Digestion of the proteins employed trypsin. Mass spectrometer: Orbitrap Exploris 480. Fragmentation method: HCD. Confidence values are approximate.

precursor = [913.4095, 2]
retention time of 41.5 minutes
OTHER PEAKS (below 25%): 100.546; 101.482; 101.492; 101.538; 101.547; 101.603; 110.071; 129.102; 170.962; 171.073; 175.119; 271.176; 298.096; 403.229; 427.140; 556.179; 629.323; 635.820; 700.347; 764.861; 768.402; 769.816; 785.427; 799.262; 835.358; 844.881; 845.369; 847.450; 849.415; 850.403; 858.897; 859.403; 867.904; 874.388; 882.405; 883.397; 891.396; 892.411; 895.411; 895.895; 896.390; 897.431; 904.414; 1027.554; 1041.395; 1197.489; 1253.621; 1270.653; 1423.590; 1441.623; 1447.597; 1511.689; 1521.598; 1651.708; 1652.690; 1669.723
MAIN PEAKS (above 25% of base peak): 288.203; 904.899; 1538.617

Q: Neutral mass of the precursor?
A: (m/z − 1.00728) × 2 = 1824.804 Da.

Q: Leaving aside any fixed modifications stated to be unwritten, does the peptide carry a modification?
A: Yes (carbamidomethylation on C2).

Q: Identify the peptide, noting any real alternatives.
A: HC[Carbamidomethyl]EENEIERPEDLR, probability 99%

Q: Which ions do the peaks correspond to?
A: 175.12 (y1), 288.20 (y2), 403.23 (y3), 629.32 (y5), 785.43 (y6), 1027.55 (y8), 1270.65 (y10), 635.82 (y10(2+)), 700.35 (y11(2+)), 764.86 (y12(2+)), 844.88 (y13(2+)), 298.10 (b2), 427.14 (b3), 556.18 (b4), 799.26 (b6), 1041.40 (b8), 1197.49 (b9), 1423.59 (b11), 1538.62 (b12), 769.82 (b12(2+)), 1651.71 (b13), 271.18 (y2-NH3), 768.40 (y6-NH3), 897.43 (y7-NH3), 1253.62 (y10-NH3), 1511.69 (y12-NH3), 1521.60 (b12-NH3), 904.41 (p-H2O(2+)), 904.90 (p-NH3(2+)), 110.07 (imm. H)

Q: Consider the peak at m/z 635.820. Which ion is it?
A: At m/z 635.820 the ion is y10(2+), which denotes the last 10 residues (NEIERPEDLR), charge 2+.

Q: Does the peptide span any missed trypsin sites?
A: None present.

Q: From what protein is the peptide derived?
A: DNA helicase RecQ (BT_3844, Q8A127, Bacteroides thetaiotaomicron), residues 602 to 615 (not unique: other genes encoding it, 3).